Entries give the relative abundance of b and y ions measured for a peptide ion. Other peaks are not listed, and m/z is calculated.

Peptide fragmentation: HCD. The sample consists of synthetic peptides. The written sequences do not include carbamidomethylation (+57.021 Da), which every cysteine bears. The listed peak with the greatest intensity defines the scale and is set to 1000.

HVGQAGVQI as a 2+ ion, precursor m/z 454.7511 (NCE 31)
132.102  210 = y1
211.611  10 = b4^2
237.135  170 = b2
247.130  160 = b5^2
260.160  100 = y2
275.640  150 = b6^2
294.156  40 = b3
325.174  20 = b7^2
422.215  210 = b4
493.252  120 = b5
550.273  1000 = b6
649.342  450 = b7
777.400  150 = b8

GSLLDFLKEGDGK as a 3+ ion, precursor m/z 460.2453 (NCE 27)
145.061  160 = b2
147.113  20 = y1
204.134  310 = y2
258.145  50 = b3
317.164  20 = y6^2
376.183  110 = y4
447.240  200 = y8^2
504.753  500 = y9^2
561.295  1000 = y10^2
617.838  460 = y11^2
633.324  120 = b6
746.404  70 = y7
893.473  50 = y8
1008.500  80 = y9

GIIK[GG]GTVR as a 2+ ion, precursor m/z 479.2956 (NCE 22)
171.113  150 = b2
175.119  70 = y1
274.187  40 = y2
284.197  140 = b3
337.701  70 = y5^2
375.235  30 = y3
394.243  1000 = y6^2
432.257  630 = y4
450.785  170 = y7^2
526.335  260 = b4
583.356  20 = b5
674.394  560 = y5
684.404  20 = b6
783.472  50 = b7
787.478  400 = y6

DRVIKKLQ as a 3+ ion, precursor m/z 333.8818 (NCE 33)
147.076  308 = y1
260.160  132 = y2
272.135  1000 = b2
370.742  286 = b6^2
371.204  802 = b3
388.255  264 = y3
427.285  275 = b7^2
484.288  396 = b4
516.350  264 = y4
612.383  549 = b5
740.478  66 = b6

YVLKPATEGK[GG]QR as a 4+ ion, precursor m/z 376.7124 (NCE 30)
175.119  590 = y1
263.139  550 = b2
273.161  230 = y3^2
301.672  40 = y4^2
303.178  1000 = y2
416.717  30 = y6^2
500.762  830 = y8^2
545.315  840 = y3
564.810  420 = y9^2
601.332  40 = b10^2
602.337  820 = y4
621.352  40 = y10^2
672.408  30 = b6
731.379  360 = y5
832.427  550 = y6
903.464  350 = y7
1000.517  270 = y8

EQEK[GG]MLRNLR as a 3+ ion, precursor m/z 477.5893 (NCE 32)
175.119  130 = y1
258.108  40 = b2
279.677  100 = y4^2
288.203  30 = y2
336.219  200 = y5^2
401.739  600 = y6^2
402.246  330 = y3
522.808  390 = y7^2
587.330  1000 = y8^2
628.824  40 = b9^2
651.359  200 = y9^2